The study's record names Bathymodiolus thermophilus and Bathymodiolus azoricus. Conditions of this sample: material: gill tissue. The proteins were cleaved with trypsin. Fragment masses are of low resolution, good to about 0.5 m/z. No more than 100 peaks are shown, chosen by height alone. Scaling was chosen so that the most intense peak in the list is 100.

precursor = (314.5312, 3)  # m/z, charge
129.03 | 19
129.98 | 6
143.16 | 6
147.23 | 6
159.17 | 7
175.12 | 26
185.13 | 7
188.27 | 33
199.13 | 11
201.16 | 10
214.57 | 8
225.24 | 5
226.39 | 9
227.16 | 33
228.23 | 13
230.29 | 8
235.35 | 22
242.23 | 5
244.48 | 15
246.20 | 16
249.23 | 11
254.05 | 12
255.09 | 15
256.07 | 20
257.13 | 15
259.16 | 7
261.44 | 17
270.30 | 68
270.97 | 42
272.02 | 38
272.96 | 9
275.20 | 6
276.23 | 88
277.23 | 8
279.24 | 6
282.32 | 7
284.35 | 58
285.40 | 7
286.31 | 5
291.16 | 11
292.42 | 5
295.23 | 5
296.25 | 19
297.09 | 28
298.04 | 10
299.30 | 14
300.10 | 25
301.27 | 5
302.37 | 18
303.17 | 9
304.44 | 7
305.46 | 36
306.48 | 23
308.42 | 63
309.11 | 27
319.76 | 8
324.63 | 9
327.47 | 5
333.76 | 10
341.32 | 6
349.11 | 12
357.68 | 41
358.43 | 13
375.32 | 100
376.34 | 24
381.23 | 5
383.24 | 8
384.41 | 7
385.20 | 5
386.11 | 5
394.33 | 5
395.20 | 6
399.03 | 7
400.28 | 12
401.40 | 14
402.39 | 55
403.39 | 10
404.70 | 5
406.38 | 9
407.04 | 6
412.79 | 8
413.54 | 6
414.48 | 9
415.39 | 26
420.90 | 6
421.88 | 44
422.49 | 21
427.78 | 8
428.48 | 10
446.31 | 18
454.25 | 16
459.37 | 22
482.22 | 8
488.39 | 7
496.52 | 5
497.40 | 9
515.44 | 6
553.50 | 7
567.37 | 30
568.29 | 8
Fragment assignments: 175.12 (y(1)) | 188.27 (y(3)++) | 276.23 (y(2)) | 284.35 (b(5)++) | 333.76 (b(6)++) | 357.68 (y(6)++) | 375.32 (y(3)) | 376.34 (y(3) M+1) | 421.88 (y(7)++) | 454.25 (b(4)) | 488.39 (y(4)) | 567.37 (b(5)) | 568.29 (b(5) M+1)
Plausible peptides:
1) VKPEIVTR [0.99]
Modified residues: none; Molecular formula: C42H76N12O12; Monoisotopic mass: 940.5706 Da; Error: +1.3 ppm; Share of listed intensity explained: 29%; Order not fixed by the main ion series: P3-E4